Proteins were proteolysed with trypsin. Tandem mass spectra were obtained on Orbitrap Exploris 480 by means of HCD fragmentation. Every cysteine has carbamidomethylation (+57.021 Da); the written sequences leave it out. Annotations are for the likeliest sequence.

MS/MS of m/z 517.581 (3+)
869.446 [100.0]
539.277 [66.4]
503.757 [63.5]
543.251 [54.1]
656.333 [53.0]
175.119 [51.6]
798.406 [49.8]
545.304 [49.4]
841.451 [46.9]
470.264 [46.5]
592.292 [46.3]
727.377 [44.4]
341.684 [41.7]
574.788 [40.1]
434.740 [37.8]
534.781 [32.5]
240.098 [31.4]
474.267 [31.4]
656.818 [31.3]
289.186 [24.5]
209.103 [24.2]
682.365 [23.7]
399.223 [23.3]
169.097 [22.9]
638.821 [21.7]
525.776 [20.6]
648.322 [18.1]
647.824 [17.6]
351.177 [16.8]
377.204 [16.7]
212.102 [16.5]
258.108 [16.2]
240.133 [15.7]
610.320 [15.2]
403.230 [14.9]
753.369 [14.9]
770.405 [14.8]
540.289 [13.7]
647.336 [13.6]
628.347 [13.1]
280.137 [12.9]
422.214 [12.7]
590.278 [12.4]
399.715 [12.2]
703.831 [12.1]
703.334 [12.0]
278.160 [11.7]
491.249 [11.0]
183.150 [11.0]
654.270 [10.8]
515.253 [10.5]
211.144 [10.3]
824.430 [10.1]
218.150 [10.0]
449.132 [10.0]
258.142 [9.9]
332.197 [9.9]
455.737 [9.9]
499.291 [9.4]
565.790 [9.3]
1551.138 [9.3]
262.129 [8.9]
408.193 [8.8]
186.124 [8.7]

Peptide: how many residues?
13 residues in total.

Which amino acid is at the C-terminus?
Residue: arginine (R).

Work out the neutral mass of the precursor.
Take the m/z, subtract 1.00728, multiply what remains by 3, and you get 1549.721 Da.

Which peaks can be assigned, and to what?
175.119 y(1) +R, 278.160 y(4)++ +SHR, 399.223 y(6)++ +LE, 434.740 y(7)++ +A, 470.264 y(8)++ +A, 534.781 y(9)++ +E, 592.292 y(10)++ +D, 656.333 y(11)++ +Q, 240.098 b(2) +[Gln->pyro-Glu]-QQ, 525.776 y(9)-H2O++, 212.102 a(2)

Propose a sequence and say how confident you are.
[Gln->pyro-Glu]-QQQDEAALESHRR (confidence 0.99)
Probable co-eluting peptide: ERDAAIAAAHAAAGQK, 3+, precursor 517.60. Ions: 403.230 y(4), 474.267 y(5), 543.251 b(5), 545.304 y(6), 682.365 y(7), 727.377 b(7), 798.406 b(8), 869.446 b(9)